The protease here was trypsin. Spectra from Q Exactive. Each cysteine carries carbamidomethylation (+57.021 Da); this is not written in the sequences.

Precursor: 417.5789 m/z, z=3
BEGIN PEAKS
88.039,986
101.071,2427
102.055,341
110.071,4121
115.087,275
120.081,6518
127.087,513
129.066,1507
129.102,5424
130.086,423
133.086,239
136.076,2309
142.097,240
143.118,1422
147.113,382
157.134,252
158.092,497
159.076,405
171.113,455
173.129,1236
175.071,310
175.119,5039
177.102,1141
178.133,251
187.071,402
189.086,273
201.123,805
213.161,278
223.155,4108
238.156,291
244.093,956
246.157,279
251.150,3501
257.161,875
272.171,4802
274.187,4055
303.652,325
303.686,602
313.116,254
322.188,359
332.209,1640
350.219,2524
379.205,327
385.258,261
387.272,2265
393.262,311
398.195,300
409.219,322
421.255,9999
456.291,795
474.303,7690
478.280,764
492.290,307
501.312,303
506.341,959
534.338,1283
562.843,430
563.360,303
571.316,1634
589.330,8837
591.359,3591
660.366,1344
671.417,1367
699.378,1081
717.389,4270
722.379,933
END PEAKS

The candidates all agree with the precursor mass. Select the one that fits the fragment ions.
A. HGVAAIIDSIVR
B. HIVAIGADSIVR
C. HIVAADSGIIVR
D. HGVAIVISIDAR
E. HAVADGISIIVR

B: HIVAIGADSIVR. Match counts for b and y ions: 5 for A, 12 for B, 7 for C, 3 for D and 4 for E.

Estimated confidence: 0.99
Marked peaks:
m/z 88.039: D immonium
m/z 101.071: GA-CO internal
m/z 110.071: H immonium
m/z 129.066: GA internal
m/z 143.118: VA-CO internal
m/z 158.092: y1-NH3
m/z 159.076: AD-CO internal
m/z 171.113: VA internal
m/z 173.129: SI-CO internal
m/z 175.119: y1
m/z 187.071: AD internal
m/z 201.123: SI internal
m/z 213.161: IV internal
m/z 223.155: a2
m/z 244.093: GAD internal
m/z 251.150: b2
m/z 257.161: y2-NH3
m/z 274.187: y2
m/z 332.209: b3-H2O
m/z 350.219: b3
m/z 387.272: y3
m/z 393.262: a4
m/z 421.255: b4
m/z 456.291: y4-H2O
m/z 474.303: y4
m/z 506.341: a5
m/z 534.338: b5
m/z 571.316: y5-H2O
m/z 589.330: y5
m/z 591.359: b6
m/z 660.366: y6
m/z 699.378: y7-H2O
m/z 717.389: y7